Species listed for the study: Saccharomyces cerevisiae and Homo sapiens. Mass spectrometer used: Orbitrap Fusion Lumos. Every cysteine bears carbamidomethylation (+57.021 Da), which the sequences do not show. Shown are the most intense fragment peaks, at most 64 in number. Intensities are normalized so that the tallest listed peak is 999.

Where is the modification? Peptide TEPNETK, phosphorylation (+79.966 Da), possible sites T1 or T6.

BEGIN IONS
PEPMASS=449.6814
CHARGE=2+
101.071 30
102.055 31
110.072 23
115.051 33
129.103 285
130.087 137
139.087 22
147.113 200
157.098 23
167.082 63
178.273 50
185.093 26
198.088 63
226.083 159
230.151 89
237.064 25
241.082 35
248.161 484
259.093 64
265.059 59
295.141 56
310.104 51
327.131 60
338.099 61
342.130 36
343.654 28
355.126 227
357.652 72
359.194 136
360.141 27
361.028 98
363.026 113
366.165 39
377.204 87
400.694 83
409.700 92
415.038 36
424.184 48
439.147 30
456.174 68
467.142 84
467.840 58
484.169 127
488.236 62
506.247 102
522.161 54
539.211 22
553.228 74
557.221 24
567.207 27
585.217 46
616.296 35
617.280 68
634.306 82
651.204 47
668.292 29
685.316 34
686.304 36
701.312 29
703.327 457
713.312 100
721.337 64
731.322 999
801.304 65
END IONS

With the modification at T1, the peptide reads T[+79.9663]EPNETK. Checked against y2 at 248.161, y3 at 377.204 and b4 at 522.161: T1 fits, no fit for T6.

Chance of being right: 0.99
Fragment matches:
y1	147.11
y2	248.16
y3	377.20
b4	522.16
b5	651.20
y1-H2O	129.10
y1-NH3	130.09
y2-H2O	230.15
y3-H2O	359.19
b4-H3PO4	424.18
b5-H3PO4	553.23
p-H3PO4²⁺	400.69
immonium E	102.06